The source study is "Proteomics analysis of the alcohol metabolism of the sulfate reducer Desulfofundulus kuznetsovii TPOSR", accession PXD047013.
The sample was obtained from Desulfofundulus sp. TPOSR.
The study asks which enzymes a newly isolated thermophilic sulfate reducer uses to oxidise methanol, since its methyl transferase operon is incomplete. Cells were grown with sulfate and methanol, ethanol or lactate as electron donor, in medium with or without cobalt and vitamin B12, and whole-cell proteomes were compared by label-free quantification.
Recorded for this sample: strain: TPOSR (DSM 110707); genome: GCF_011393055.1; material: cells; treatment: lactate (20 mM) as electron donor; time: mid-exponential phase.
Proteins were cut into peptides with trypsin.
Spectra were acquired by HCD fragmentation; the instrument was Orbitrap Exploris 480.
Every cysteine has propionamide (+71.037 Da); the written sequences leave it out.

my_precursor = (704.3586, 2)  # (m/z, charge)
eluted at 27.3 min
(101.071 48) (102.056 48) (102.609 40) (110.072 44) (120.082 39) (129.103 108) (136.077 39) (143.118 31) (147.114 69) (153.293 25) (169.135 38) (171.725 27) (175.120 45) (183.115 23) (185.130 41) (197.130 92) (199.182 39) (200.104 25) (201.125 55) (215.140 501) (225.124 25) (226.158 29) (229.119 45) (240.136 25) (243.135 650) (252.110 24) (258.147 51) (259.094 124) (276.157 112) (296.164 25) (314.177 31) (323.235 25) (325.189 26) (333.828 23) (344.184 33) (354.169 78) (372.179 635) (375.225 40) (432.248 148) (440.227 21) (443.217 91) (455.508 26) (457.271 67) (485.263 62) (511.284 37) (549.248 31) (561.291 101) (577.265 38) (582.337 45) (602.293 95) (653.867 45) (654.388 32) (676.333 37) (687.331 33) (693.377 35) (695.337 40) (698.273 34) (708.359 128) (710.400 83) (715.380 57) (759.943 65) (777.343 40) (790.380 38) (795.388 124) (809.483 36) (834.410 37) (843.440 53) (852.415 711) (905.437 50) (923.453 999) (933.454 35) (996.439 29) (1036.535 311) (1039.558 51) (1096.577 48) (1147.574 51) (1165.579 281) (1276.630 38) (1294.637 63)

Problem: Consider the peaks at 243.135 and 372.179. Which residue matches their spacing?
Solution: For a gap of 129.044, the match is glutamate (E), with residue mass 129.043.

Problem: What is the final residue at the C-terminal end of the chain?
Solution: Lysine, written K.

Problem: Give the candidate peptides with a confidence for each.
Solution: LEEIAGSFEGVEK
Posterior probability: 99%

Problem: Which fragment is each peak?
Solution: y9 (923.453) | y8 (852.415) | b2 (243.135) | b3 (372.179) | a2 (215.140) | y10 (1036.535) | y11 (1165.579) | y4 (432.248) | y6 (708.359) | internal-EE (259.094) | y7 (795.388) | y2 (276.157) | y1-H2O (129.103) | y5 (561.291) | internal-EEIA (443.217) | b3-H2O (354.169) | y1 (147.114) | a4 (457.271) | b4 (485.263) | internal-VE-CO (201.125) | y11-H2O (1147.574) | y2-H2O (258.147) | y9-H2O (905.437) | imm(E) (102.056) | internal-VE (229.119) | internal-IA (185.130) | y3 (375.225) | imm(F) (120.082) | y8-H2O (834.410) | a3 (344.184) | b2-H2O (225.124)

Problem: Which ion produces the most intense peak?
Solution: The peak at m/z 923.453 is the ion y9, which here means the last 9 residues (AGSFEGVEK), charge 1+.